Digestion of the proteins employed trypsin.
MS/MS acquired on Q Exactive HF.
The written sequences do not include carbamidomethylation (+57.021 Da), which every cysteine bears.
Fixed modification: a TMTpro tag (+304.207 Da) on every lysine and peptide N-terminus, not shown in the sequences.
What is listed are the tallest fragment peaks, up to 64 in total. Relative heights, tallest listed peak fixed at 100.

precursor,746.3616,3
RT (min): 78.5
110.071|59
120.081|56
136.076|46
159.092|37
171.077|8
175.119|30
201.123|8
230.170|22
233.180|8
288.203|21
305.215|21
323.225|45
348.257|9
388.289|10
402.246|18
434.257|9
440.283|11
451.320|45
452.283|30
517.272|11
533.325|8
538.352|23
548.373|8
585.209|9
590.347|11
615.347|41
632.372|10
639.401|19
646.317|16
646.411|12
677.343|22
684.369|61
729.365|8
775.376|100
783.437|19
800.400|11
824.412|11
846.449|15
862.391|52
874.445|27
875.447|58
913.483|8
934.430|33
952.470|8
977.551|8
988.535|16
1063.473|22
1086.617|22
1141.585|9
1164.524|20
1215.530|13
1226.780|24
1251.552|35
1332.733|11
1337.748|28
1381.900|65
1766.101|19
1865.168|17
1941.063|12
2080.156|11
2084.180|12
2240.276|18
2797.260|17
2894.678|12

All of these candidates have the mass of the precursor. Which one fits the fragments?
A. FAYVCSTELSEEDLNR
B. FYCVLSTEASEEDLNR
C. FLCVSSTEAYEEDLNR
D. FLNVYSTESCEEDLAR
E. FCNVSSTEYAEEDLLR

B
Matched b and y ions by option: 6 for A, 9 for B, 5 for C, 2 for D and 3 for E.

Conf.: very strong
Annotated peaks:
120.081 → Imm-F
136.076 → Imm-Y
175.119 → y1
305.215 → intact tag
402.246 → y3
452.283 → b1
517.272 → y4
615.347 → b2
646.317 → y5
775.376 → b3
846.449 → a4
862.391 → y7
874.445 → b4